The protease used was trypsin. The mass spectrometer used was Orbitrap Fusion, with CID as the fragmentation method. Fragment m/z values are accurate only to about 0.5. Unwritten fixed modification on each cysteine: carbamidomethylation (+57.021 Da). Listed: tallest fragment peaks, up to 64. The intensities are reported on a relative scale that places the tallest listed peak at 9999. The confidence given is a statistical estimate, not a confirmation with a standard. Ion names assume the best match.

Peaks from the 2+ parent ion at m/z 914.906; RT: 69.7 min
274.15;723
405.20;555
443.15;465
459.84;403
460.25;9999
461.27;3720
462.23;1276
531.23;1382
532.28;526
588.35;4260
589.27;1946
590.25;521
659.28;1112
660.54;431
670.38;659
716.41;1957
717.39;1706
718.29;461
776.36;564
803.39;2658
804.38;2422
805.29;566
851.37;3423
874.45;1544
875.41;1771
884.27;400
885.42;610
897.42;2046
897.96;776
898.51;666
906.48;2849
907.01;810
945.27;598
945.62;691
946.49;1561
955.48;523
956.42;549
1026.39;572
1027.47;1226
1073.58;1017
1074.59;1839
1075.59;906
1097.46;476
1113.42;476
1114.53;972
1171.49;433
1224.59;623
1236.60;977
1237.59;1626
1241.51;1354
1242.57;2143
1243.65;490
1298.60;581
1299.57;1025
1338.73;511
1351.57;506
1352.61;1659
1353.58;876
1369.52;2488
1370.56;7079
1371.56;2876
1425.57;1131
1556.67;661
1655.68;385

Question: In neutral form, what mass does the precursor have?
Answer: It comes to 1827.797 Da, via (m/z − 1.00728) × 2.

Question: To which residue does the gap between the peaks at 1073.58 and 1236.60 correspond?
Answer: The difference is 163.02, which corresponds to tyrosine (Y), residue mass 163.06.

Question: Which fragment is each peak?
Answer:
mz,ion
274.15,b2+
405.20,b3+
443.15,y4-NH3+
460.25,y4+
461.27,y4+ iso1
531.23,y5+
532.28,y5+ iso1
588.35,y6+
589.27,y6+ iso1
659.28,y7+
716.41,y8+
803.39,y9+
874.45,y10+
884.27,b7+
955.48,b8+
1026.39,b9+
1073.58,y12+
1113.42,b10+
1224.59,b12-NH3+
1236.60,y13+
1241.51,b12+
1298.60,b13+
1351.57,b14-H2O+
1352.61,b14-NH3+
1353.58,b14-NH3+ iso1
1369.52,b14+

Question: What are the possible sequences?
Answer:
1. CIMSTYQAASGAGAPGMR (prob. 0.99)

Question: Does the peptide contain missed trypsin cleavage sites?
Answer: No, none.